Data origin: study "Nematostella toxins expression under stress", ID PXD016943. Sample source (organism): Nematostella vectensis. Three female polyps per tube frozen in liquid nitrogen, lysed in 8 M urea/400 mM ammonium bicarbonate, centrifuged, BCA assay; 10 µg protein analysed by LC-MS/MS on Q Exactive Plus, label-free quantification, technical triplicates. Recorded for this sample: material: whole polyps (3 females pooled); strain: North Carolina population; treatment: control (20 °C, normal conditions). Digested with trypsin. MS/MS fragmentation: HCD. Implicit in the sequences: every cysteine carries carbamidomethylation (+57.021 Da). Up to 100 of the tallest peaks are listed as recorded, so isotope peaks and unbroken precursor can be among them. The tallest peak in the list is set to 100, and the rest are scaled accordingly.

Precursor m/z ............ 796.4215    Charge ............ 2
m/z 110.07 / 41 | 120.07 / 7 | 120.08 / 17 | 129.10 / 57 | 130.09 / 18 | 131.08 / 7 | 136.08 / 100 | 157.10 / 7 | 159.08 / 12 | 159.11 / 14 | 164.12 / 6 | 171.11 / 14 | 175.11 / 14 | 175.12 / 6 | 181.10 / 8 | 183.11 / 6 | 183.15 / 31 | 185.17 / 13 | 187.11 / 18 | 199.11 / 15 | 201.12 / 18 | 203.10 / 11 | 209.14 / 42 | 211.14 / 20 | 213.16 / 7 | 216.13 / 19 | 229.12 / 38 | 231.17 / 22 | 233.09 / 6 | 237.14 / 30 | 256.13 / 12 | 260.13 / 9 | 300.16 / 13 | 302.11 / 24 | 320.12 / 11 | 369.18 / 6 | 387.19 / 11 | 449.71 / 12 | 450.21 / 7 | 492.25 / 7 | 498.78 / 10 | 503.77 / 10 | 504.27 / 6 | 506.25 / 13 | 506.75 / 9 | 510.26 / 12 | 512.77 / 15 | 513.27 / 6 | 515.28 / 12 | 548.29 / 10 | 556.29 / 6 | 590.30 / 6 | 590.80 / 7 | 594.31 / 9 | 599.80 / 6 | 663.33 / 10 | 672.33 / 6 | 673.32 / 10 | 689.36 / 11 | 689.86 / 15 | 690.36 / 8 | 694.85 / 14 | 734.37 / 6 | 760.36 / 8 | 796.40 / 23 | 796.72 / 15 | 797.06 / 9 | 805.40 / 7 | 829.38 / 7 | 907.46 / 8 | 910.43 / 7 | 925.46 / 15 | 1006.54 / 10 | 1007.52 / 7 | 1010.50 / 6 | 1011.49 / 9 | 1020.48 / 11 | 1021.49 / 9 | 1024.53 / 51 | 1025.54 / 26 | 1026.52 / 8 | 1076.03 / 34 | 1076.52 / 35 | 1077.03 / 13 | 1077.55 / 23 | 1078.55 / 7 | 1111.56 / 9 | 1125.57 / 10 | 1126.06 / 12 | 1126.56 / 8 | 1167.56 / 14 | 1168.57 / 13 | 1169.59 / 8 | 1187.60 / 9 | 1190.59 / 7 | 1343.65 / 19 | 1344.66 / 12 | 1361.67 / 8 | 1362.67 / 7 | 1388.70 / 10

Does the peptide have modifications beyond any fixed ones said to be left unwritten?
The answer is no.

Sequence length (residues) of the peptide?
Residue count: 15.

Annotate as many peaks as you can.
231.17 y2, 1077.55 y10, 229.12 b2, 300.16 b3, 387.19 b4, 515.28 b5, 925.46 b9, 1024.53 b10, 512.77 b10++, 1187.60 b11, 594.31 b11++, 1361.67 b13, 213.16 y2-H2O, 369.18 b4-H2O, 907.46 b9-H2O, 1007.52 b10-NH3, 503.77 b10-H2O++, 1169.59 b11-H2O, 1343.65 b13-H2O, 672.33 b13-H2O++, 201.12 a2, 510.26 internal PPDTV, 673.32 internal PPDTVY, 136.08 Y immonium, 504.27 b10-H2O++ M+1, 513.27 b10++ M+1, 1025.54 b10 M+1, 1078.55 y10 M+1, 1344.66 b13-H2O M+1, 1362.67 b13 M+1

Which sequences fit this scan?
IDASKPPDTVYSSVL [0.99]

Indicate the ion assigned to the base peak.
Peak m/z 136.08 -> Y immonium: the immonium ion of tyrosine.

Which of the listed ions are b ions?
b2, b3, b4, b5, b9, b10, b11 and b13.

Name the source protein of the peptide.
Adenylate kinase (NEMVEDRAFT_v1g140375, A7T0G9), residues 208 to 222.